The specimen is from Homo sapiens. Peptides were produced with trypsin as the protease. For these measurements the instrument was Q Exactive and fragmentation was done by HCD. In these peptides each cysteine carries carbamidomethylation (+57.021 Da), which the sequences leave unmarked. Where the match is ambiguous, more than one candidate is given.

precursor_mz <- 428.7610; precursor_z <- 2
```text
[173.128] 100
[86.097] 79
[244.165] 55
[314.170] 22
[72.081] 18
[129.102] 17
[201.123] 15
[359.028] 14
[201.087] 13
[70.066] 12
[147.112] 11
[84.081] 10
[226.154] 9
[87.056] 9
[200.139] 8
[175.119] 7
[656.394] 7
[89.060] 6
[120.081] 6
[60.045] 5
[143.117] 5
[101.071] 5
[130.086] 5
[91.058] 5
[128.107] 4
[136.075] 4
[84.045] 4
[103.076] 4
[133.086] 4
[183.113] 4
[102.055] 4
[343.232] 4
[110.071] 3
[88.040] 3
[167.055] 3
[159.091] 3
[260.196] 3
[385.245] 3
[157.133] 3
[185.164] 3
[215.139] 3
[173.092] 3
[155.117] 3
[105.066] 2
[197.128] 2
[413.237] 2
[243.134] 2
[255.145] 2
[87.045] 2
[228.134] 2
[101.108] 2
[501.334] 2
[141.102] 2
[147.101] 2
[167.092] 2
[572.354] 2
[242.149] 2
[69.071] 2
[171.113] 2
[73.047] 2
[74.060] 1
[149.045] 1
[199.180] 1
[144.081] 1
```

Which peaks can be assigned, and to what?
[(60.045, "a1"), (70.066, "immonium P"), (72.081, "immonium V"), (84.045, "immonium E-H2O"), (84.081, "immonium K-NH3"), (86.097, "immonium L/I"), (101.108, "immonium K"), (102.055, "immonium E"), (129.102, "y1-H2O"), (130.086, "y1-NH3"), (147.112, "y1"), (173.092, "internal AE-CO"), (173.128, "a2"), (183.113, "b2-H2O"), (197.128, "internal VP"), (201.087, "internal AE"), (201.123, "b2"), (215.139, "internal EL-CO"), (226.154, "y2-H2O"), (243.134, "internal EL"), (244.165, "y2"), (314.170, "internal IAE"), (343.232, "y3"), (385.245, "y7 2+"), (413.237, "internal AELV"), (656.394, "y6")]

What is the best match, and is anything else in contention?
#1 SIAELVPK 0.98

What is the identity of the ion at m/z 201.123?
m/z 201.123 corresponds to b2, i.e. the first 2 residues (SI), charge 1+.

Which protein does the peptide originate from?
V-type proton ATPase subunit d 1 (ATP6V0D1, P61421), residues 121 to 128.

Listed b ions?
b2.